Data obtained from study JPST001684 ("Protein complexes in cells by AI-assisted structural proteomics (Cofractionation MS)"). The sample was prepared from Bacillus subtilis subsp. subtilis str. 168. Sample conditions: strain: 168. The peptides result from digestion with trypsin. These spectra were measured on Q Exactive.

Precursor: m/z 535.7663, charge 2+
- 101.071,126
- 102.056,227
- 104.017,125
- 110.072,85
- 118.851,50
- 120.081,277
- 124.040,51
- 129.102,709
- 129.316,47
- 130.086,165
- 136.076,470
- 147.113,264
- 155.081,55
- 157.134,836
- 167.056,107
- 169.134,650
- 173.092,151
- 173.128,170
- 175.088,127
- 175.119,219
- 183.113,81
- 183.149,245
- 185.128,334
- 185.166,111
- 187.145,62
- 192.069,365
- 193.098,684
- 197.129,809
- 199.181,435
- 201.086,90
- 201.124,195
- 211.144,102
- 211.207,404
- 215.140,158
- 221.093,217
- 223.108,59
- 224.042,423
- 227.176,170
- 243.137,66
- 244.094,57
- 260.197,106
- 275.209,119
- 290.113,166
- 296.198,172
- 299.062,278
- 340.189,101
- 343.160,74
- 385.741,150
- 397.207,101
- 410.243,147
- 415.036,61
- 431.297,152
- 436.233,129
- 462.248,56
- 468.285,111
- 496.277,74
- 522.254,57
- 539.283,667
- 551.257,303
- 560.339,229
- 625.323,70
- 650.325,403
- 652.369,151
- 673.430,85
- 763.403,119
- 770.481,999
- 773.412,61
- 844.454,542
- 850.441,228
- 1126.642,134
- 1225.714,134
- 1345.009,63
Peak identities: {"175.119": "y1 +R", "436.233": "y3 +FN", "551.257": "y4 +D", "650.325": "y5 +V", "763.403": "y6 +L", "850.441": "y7 +S", "221.093": "b2 +GY", "290.113": "b3-H2O", "193.098": "a2", "120.081": "immonium F", "136.076": "immonium Y"}
ID: GYSLVDFNR, 0.95
Elemental formula: C48H71N13O15
Theoretical neutral mass: 1069.5193 Da
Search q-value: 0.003
Organism: Bacillus subtilis
Observed mass: 1069.518 Da
Order not fixed by the main ion series: G1-Y2, F7-N8